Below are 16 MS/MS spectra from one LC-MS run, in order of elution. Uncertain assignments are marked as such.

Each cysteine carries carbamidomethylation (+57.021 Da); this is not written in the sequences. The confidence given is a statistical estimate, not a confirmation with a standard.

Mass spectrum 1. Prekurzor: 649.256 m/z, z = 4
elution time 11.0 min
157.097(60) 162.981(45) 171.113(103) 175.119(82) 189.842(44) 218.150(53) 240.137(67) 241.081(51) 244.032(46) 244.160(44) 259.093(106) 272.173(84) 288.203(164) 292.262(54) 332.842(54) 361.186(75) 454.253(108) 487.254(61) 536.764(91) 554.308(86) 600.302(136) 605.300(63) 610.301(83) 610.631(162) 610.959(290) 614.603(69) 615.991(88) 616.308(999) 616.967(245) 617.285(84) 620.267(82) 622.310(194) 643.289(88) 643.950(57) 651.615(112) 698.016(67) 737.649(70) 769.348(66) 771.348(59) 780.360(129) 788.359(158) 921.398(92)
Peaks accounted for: [(788.359, "y8"), (171.113, "b2"), (175.119, "y1"), (620.267, "y6"), (361.186, "y3")]
Proposed sequence: AVEEQGDDQDS[+79.9663]EKS[+79.9663]KPAGSDGER [0.60]; or another sequence or form [0.40]

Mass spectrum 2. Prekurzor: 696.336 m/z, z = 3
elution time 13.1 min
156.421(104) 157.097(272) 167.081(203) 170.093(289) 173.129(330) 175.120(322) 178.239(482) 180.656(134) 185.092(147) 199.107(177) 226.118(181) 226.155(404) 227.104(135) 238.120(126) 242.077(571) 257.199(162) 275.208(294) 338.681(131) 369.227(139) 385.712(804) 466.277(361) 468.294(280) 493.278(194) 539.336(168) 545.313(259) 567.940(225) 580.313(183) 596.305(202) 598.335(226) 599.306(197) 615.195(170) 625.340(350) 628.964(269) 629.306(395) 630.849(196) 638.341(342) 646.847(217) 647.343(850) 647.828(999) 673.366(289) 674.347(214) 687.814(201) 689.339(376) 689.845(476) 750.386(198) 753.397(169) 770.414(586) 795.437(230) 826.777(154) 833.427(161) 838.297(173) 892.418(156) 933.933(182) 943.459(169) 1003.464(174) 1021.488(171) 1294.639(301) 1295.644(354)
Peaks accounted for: [(647.828, "y13^2"), (385.712, "y7^2"), (770.414, "y7"), (689.845, "y14-H3PO4^2 13C"), (689.339, "y14-H3PO4^2"), (1295.644, "y13 13C"), (175.120, "y1"), (1294.639, "y13"), (673.366, "y6"), (596.305, "internal PPKSGE"), (599.306, "y12^2"), (933.933, "y18-H2O^2"), (753.397, "y7-NH3"), (892.418, "b18^2"), (185.092, "b2-H2O")]
Proposed sequence: TTPSPKT[+79.9663]PPGSGEPPKSGER [0.55]; or TT[+79.9663]PSPKTPPGSGEPPKSGER [0.25]; or another sequence or form [0.20]

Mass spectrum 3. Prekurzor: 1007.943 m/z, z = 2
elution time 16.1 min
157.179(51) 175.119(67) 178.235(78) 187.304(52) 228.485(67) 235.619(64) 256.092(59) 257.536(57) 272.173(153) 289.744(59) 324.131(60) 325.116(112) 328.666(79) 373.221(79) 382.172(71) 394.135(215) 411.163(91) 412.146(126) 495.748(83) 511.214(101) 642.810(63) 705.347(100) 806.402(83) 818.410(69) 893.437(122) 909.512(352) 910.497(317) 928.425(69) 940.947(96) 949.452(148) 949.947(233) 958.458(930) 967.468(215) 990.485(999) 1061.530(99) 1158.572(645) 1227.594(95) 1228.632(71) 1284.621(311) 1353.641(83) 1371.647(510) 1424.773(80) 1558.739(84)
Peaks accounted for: [(990.485, "y10"), (1158.572, "y12"), (1371.647, "y15-H3PO4"), (1284.621, "y14-H3PO4"), (272.173, "y2"), (893.437, "y9"), (705.347, "y7"), (1061.530, "y11"), (1227.594, "y13-H3PO4"), (495.748, "y10^2"), (806.402, "y8"), (373.221, "y3"), (175.119, "y1"), (642.810, "y14-H3PO4^2"), (256.092, "b3-NH3")]
Proposed sequence: QGSSSVSGS[+79.9663]PAPSTSGTSTPR [0.99]
Cleavages seen: 9 of 20; Order taken from the database: Q1-S9, S15-S18

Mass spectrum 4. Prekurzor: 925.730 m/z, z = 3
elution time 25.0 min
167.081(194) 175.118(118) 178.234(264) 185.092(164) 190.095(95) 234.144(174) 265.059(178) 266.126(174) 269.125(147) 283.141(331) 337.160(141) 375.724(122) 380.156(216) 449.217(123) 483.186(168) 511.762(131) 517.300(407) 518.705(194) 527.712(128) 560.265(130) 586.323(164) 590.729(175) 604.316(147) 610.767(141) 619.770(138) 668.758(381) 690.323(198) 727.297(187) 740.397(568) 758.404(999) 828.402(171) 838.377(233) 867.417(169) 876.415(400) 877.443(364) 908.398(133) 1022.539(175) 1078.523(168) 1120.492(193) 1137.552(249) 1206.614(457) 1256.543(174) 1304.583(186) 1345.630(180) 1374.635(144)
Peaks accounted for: [(740.397, "y8-H3PO4"), (1206.614, "y13-H3PO4"), (517.300, "y5"), (283.141, "internal PGQ"), (838.377, "y8"), (1120.492, "y11"), (727.297, "b16-H2O^2"), (1304.583, "y13"), (1022.539, "y11-H3PO4"), (266.126, "b3"), (234.144, "y2"), (586.323, "y6-H3PO4"), (337.160, "b4"), (511.762, "y11-H3PO4^2")]
Proposed sequence: GAHAHSGPTSAGSSS[+79.9663]VPSPGQPGS[+79.9663]PSVSK [0.20]; or GAHAHS[+79.9663]GPTSAGSSSVPSPGQPGS[+79.9663]PSVSK [0.15]; or GAHAHSGPTS[+79.9663]AGSSSVPSPGQPGS[+79.9663]PSVSK [0.15]; or GAHAHSGPT[+79.9663]SAGSSSVPSPGQPGS[+79.9663]PSVSK [0.10]; or another sequence or form [0.40]

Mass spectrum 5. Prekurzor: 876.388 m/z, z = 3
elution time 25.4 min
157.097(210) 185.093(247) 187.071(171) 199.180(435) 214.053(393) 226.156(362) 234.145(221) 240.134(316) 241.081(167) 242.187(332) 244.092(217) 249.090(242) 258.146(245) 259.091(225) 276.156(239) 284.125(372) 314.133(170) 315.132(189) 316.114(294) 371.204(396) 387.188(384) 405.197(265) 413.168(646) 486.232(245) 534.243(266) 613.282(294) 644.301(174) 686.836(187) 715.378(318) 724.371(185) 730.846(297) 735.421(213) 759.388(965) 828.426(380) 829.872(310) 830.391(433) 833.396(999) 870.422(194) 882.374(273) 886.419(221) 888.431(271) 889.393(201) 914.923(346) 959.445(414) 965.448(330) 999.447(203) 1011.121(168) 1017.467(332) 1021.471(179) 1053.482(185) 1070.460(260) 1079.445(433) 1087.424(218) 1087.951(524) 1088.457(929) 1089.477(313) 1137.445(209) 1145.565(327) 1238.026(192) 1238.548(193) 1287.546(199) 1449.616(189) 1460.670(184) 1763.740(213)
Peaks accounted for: [(1088.457, "y19-H3PO4^2 13C"), (1087.951, "y19-H3PO4^2"), (199.180, "a2"), (959.445, "y8"), (371.204, "y3"), (715.378, "y6"), (486.232, "y4"), (234.145, "y2"), (1449.616, "y12-H3PO4")]
Proposed sequence: LLKPGEEPSEYT[+79.9663]DEEDTKDHSK [0.55]; or LLKPGEEPS[+79.9663]EYTDEEDTKDHSK [0.30]

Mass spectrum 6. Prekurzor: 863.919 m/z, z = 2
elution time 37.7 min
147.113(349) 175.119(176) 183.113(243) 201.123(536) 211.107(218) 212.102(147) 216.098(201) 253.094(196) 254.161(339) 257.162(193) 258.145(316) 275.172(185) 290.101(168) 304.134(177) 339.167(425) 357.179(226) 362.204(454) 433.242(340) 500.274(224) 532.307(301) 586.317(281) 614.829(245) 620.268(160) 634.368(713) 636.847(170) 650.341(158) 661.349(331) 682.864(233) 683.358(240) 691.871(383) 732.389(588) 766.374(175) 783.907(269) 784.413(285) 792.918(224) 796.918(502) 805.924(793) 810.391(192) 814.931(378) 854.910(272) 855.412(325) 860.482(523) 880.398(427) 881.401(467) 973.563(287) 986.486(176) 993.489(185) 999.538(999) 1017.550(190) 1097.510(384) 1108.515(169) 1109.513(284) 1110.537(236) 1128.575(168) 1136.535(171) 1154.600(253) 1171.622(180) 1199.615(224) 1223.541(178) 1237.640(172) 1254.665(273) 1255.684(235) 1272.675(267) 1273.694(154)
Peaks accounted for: [(732.389, "y7"), (201.123, "a2"), (860.482, "y8"), (362.204, "y3"), (339.167, "b3-H2O"), (814.931, "precursor-H3PO4^2"), (147.113, "y1"), (433.242, "y4"), (661.349, "y6"), (855.412, "precursor-NH3^2"), (258.145, "y2-NH3"), (532.307, "y5"), (973.563, "y9"), (586.317, "y11-H3PO4^2"), (854.910, "precursor-H2O^2"), (1272.675, "y12-H3PO4"), (357.179, "b3"), (211.107, "b2-H2O"), (257.162, "y2-H2O"), (275.172, "y2"), (1171.622, "y11-H3PO4"), (636.847, "y12-H3PO4^2")]
Proposed sequence: EVQTS[+79.9663]ELKAEVASQK [0.95]
Cleavages seen: 10 of 14; Order taken from the database: E1-Q3, T4-E6

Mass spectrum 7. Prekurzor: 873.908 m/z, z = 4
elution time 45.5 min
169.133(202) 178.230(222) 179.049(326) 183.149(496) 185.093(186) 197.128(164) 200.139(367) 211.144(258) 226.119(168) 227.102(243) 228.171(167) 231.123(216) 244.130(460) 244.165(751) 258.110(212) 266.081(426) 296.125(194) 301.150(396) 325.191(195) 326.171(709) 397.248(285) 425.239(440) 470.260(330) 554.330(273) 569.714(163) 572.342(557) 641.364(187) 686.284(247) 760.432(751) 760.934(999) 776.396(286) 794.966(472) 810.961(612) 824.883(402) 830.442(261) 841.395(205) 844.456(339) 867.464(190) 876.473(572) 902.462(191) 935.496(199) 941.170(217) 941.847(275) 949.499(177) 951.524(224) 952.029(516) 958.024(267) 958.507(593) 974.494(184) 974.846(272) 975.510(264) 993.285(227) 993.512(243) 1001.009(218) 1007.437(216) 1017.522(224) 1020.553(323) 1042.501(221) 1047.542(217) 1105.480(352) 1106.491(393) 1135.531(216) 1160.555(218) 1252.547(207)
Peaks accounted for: [(760.934, "y14^2 13C"), (244.165, "y2"), (760.432, "y14^2"), (810.961, "y15^2"), (876.473, "y16^2"), (183.149, "a2"), (470.260, "y4"), (211.144, "b2"), (867.464, "y16-H2O^2"), (949.499, "y17-NH3^2")]
Proposed sequence: LPPGEQGES[+79.9663]EEDTEYMTPTSRPVGVQKPEPK [0.25]; or LPPGEQGESEEDTEY[+79.9663]MTPTSRPVGVQKPEPK [0.20]; or LPPGEQGESEEDT[+79.9663]EYMTPTSRPVGVQKPEPK [0.10]; or another sequence or form [0.45]

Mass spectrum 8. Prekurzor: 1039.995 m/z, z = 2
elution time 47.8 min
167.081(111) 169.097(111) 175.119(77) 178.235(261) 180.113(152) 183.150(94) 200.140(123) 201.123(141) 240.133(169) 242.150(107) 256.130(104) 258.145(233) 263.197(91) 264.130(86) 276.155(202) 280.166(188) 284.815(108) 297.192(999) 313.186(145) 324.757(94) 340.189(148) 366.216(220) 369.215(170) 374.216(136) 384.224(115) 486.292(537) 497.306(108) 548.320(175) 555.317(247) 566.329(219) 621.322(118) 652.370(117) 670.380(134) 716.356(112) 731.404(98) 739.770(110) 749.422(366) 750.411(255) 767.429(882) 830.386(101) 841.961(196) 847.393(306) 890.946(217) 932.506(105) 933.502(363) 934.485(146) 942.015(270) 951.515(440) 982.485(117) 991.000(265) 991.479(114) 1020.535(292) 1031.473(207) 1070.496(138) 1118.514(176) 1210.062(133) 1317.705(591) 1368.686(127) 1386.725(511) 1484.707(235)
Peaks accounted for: [(297.192, "internal PAK"), (767.429, "y7"), (1317.705, "y13-H3PO4"), (486.292, "y4"), (951.515, "y9"), (749.422, "y7-H2O"), (933.502, "y9-H2O"), (1020.535, "y10-H3PO4"), (991.000, "precursor-H3PO4^2"), (750.411, "b8-H3PO4"), (555.317, "y5-H2O"), (1484.707, "y14-H3PO4"), (258.145, "y2-H2O"), (566.329, "b6-H3PO4"), (890.946, "y17-H3PO4^2"), (1031.473, "precursor-NH3^2"), (276.155, "y2"), (280.166, "b3-H2O"), (1118.514, "y10"), (369.215, "b4"), (340.189, "internal PIE"), (934.485, "y9-NH3"), (201.123, "b2"), (670.380, "y6"), (200.140, "internal AK"), (621.322, "internal PPSPIE"), (652.370, "y6-H2O"), (384.224, "internal SPAK"), (169.097, "internal PA"), (497.306, "b5"), (256.130, "internal SPA"), (830.386, "b8-H2O")]
Proposed sequence: LSPAKS[+79.9663]PSLS[+79.9663]PSPPSPIEK [0.75]; or LSPAKS[+79.9663]PSLSPS[+79.9663]PPSPIEK [0.20]; or LSPAKS[+79.9663]PSLSPSPPS[+79.9663]PIEK [0.05]

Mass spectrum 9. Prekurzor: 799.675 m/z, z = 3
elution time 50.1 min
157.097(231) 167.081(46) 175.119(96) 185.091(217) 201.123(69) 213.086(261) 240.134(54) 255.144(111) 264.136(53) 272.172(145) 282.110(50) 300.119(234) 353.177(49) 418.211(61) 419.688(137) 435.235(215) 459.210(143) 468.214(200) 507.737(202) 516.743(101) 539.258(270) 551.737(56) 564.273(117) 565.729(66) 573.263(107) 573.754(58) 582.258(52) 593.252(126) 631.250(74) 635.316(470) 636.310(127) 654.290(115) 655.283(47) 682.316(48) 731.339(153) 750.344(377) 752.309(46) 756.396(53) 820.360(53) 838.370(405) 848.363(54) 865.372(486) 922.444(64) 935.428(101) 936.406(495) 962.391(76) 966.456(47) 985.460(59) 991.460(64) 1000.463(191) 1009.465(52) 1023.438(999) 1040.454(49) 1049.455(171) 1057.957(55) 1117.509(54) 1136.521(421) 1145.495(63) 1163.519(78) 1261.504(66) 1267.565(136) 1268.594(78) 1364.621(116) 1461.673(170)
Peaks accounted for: [(1023.438, "y9"), (936.406, "y8"), (865.372, "y7"), (635.316, "y5"), (1136.521, "y10"), (838.370, "b8-H3PO4"), (750.344, "y6"), (213.086, "internal PD"), (300.119, "b3"), (157.097, "a2"), (185.091, "b2"), (435.235, "y3"), (468.214, "b9-H3PO4^2"), (1000.463, "y18-H3PO4^2"), (1049.455, "y18^2"), (1461.673, "y13"), (731.339, "y13^2"), (272.172, "y2"), (419.688, "b8-H3PO4^2"), (1267.565, "y11"), (564.273, "y4"), (1364.621, "y12"), (255.144, "y2-NH3"), (516.743, "b10-H3PO4^2"), (935.428, "b9-H3PO4"), (175.119, "y1"), (1163.519, "b11-H3PO4"), (631.250, "b11^2"), (201.123, "internal LS"), (1261.504, "b11"), (565.729, "b10^2"), (418.211, "y3-NH3"), (582.258, "b11-H3PO4^2"), (282.110, "b3-H2O"), (1040.454, "y18-H2O^2"), (682.316, "b6"), (167.081, "b2-H2O")]
Proposed sequence: SPDPERSS[+79.9663]PPMLSADDAEYPR [0.75]; or SPDPERS[+79.9663]SPPMLSADDAEYPR [0.25]

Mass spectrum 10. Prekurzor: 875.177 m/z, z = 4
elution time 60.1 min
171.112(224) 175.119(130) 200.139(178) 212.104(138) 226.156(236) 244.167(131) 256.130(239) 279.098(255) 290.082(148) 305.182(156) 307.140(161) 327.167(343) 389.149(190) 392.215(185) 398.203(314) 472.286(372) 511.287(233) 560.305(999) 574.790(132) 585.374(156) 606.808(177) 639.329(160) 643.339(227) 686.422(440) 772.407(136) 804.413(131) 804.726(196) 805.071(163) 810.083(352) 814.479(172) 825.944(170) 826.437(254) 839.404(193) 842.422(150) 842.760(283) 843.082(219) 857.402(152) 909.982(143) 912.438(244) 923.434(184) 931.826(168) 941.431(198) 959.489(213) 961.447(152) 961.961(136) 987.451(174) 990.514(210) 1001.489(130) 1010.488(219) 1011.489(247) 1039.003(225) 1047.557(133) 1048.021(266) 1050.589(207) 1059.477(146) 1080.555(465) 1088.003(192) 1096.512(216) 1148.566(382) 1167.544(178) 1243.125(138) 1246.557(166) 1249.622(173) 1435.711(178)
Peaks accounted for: [(1080.555, "y21^2"), (686.422, "y6"), (472.286, "y4"), (511.287, "b5-H3PO4"), (959.489, "y19-NH3^2"), (200.139, "b2"), (814.479, "y7"), (585.374, "y5"), (175.119, "y1")]
Proposed sequence: AKVET[+79.9663]PPLSAS[+79.9663]PPQQRPPGPGTGDSAQTLPSLR [0.70]; or AKVET[+79.9663]PPLS[+79.9663]ASPPQQRPPGPGTGDSAQTLPSLR [0.10]; or another sequence or form [0.20]

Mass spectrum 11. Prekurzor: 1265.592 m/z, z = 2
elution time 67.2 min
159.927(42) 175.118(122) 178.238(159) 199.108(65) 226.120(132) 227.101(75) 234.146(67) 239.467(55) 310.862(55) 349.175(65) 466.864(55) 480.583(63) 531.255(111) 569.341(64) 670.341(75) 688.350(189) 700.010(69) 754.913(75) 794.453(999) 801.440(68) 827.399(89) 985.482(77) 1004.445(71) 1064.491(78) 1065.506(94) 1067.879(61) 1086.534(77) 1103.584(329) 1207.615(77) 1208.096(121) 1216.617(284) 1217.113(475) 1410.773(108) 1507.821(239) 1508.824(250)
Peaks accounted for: [(794.453, "y7"), (1217.113, "precursor-H3PO4^2 13C"), (1103.584, "y10"), (1216.617, "precursor-H3PO4^2"), (1508.824, "y14 13C"), (1507.821, "y14"), (226.120, "b3"), (175.118, "y1"), (1410.773, "y13"), (985.482, "y18^2"), (199.108, "internal PT"), (569.341, "y5")]
Proposed sequence: GAPAPS[+79.9663]PPTS[+79.9663]PPPLPPDPQPSPLR [0.75]; or GAPAPS[+79.9663]PPT[+79.9663]SPPPLPPDPQPSPLR [0.10]; or another sequence or form [0.15]

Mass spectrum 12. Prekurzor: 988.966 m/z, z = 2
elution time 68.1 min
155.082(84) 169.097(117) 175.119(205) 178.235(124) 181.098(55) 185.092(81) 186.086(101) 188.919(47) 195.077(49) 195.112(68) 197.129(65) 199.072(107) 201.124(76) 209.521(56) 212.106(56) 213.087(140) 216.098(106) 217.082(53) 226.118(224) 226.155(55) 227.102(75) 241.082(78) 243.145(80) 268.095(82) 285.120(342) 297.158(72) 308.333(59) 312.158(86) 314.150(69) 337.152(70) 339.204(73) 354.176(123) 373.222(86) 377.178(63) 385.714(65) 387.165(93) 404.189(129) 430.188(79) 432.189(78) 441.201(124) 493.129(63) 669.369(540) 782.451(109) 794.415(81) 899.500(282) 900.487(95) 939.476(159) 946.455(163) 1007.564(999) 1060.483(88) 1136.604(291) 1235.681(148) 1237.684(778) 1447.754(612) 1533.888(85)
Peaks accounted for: [(1007.564, "y9"), (1447.754, "y13"), (669.369, "y6"), (285.120, "b3-H3PO4"), (1136.604, "y10"), (226.118, "internal PQ"), (175.119, "y1"), (1235.681, "y11"), (213.087, "internal PD"), (441.201, "internal PDVE"), (169.097, "internal AP"), (782.451, "y7"), (199.072, "b2-NH3"), (216.098, "b2"), (373.222, "y3"), (312.158, "internal PDV"), (185.092, "internal PD-CO"), (432.189, "b4-H3PO4"), (227.102, "internal EP"), (339.204, "internal PQL"), (297.158, "internal PQA")]
Proposed sequence: SQS[+79.9663]FPDVEPQLPQAPTR [0.95]
Cleavages seen: 9 of 16; Order taken from the database: S1-Q2, S3-F4, P5-D6, P9-Q10, P12-A14, P15-T16

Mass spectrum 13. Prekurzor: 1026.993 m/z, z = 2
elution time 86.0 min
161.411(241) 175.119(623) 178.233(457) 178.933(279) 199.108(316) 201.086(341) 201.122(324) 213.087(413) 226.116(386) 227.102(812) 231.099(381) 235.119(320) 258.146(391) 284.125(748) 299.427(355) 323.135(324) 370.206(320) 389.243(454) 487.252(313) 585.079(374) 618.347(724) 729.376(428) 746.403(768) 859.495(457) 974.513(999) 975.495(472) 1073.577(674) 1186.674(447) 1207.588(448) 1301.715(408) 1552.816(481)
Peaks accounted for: [(974.513, "y8"), (227.102, "internal PE"), (746.403, "y6"), (284.125, "b3"), (618.347, "y5"), (1073.577, "y9"), (859.495, "y7"), (389.243, "y3"), (1186.674, "y10"), (729.376, "y6-NH3"), (213.087, "internal ET-H2O"), (1301.715, "y11"), (258.146, "y2-H2O"), (231.099, "internal ET"), (199.108, "internal PE-CO")]
Proposed sequence: GPETS[+79.9663]SLDLVDIQTQLEK [0.45]; or GPETSS[+79.9663]LDLVDIQTQLEK [0.25]; or GPET[+79.9663]SSLDLVDIQTQLEK [0.25]

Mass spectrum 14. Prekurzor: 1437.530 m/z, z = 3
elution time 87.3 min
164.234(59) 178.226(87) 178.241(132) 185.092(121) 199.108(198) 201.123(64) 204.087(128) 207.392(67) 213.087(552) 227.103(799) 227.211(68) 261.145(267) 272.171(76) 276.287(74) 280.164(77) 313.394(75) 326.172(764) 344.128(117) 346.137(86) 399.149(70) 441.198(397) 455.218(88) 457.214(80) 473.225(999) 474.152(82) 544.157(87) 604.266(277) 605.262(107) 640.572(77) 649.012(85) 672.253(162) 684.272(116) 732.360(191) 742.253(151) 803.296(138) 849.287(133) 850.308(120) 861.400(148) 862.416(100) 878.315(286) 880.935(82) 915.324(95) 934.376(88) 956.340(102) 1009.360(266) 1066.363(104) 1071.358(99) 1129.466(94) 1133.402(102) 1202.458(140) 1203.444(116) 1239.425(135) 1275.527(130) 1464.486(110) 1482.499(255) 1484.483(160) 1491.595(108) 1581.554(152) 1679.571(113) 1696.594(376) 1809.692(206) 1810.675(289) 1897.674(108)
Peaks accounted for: [(473.225, "y4"), (326.172, "internal DLP"), (441.198, "internal PEVD"), (1696.594, "b15"), (878.315, "b7"), (604.266, "y5"), (261.145, "y2"), (1009.360, "b8"), (1482.499, "b13"), (1809.692, "b16"), (732.360, "y6"), (1581.554, "b14"), (861.400, "y7"), (1202.458, "y22-H3PO4^2"), (344.128, "internal MPD"), (1464.486, "b13-H2O"), (455.218, "y4-H2O"), (346.137, "b3-H2O"), (457.214, "internal MPDL")]
Proposed sequence: FSEMMDHMGGDEDVDLPEVDGADDDSQDS[+79.9663]DDEKMPDLE [0.80]; or FSEMMDHMGGDEDVDLPEVDGADDDS[+79.9663]QDSDDEKMPDLE [0.10]

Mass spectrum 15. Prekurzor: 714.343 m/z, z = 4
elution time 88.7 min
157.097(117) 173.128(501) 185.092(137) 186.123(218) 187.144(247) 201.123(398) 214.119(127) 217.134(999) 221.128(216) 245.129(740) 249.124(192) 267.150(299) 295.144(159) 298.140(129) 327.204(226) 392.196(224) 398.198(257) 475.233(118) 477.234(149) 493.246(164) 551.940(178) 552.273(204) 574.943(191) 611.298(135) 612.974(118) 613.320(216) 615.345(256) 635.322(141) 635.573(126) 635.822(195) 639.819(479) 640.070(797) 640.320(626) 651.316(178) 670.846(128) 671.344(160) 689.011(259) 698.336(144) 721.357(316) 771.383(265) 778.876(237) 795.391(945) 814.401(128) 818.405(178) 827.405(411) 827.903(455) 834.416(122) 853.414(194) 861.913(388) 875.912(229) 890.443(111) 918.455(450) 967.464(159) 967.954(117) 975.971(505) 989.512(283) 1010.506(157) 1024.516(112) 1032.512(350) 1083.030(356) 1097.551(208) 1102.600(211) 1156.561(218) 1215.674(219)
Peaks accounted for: [(795.391, "y7"), (975.971, "y18-H3PO4^2"), (173.128, "a2"), (827.903, "y15^2 13C"), (918.455, "y17-H3PO4^2"), (827.405, "y15^2"), (201.123, "b2"), (861.913, "y16-H3PO4^2"), (1083.030, "y20-H3PO4^2"), (1032.512, "y19-H3PO4^2"), (721.357, "internal PFFTLD"), (398.198, "y7^2"), (778.876, "y14^2"), (392.196, "internal PFF"), (1156.561, "y21-H3PO4^2"), (613.320, "y11^2"), (1097.551, "y10"), (552.273, "y15^3 13C"), (551.940, "y15^3"), (818.405, "y15-H2O^2"), (493.246, "internal PFFT"), (671.344, "y12^2 13C"), (1010.506, "y9"), (477.234, "internal FTLD"), (698.336, "y6"), (611.298, "y5"), (670.846, "y12^2")]
Proposed sequence: LSPFFTLDLS[+79.9663]PTDDKSSKPSSFTEK [0.99]
Cleavages seen: 10 of 24; Order taken from the database: L1-S2, P3-S10, T12-D13, S17-K18, S21-K25
Apparently also in the isolation window: NVLIVEDIIDTGK [z=2] - b2 214.119, b3 327.204, y8 890.443, y9 989.512, y10 1102.600

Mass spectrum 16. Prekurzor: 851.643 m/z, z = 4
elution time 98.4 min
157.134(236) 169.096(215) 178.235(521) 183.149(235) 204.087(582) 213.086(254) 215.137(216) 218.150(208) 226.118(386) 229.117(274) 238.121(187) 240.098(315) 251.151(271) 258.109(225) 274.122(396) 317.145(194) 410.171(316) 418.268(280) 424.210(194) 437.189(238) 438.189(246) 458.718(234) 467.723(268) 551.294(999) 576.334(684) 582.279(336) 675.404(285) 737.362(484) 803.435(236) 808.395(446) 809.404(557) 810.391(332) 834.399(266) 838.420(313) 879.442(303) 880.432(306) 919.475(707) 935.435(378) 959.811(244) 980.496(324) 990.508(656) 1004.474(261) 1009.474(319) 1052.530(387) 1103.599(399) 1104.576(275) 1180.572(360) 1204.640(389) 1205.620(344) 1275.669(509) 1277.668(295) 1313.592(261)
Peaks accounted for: [(551.294, "b5"), (919.475, "y9"), (576.334, "y6"), (990.508, "y10"), (1275.669, "y13"), (808.395, "b8-H2O"), (1103.599, "y11"), (1204.640, "y12"), (1180.572, "b12-H3PO4"), (675.404, "y7"), (418.268, "y4"), (251.151, "b2"), (218.150, "y2")]
Proposed sequence: HLSNVSSTGS[+79.9663]IDMVDS[+79.9663]PQLATLADEVSASLAK [0.30]; or HLSNVSS[+79.9663]TGSIDMVDS[+79.9663]PQLATLADEVSASLAK [0.20]; or HLSNVS[+79.9663]STGSIDMVDS[+79.9663]PQLATLADEVSASLAK [0.20]; or HLSNVSST[+79.9663]GSIDMVDS[+79.9663]PQLATLADEVSASLAK [0.10]; or another sequence or form [0.20]

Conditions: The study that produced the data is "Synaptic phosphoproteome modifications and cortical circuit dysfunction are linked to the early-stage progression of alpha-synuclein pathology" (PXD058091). Taxonomy: Mus musculus. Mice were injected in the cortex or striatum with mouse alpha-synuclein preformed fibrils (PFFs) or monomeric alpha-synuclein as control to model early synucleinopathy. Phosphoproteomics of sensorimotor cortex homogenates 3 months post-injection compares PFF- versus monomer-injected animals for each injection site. enzyme=trypsin. Fragmentation by HCD; spectra measured on Orbitrap Fusion Lumos.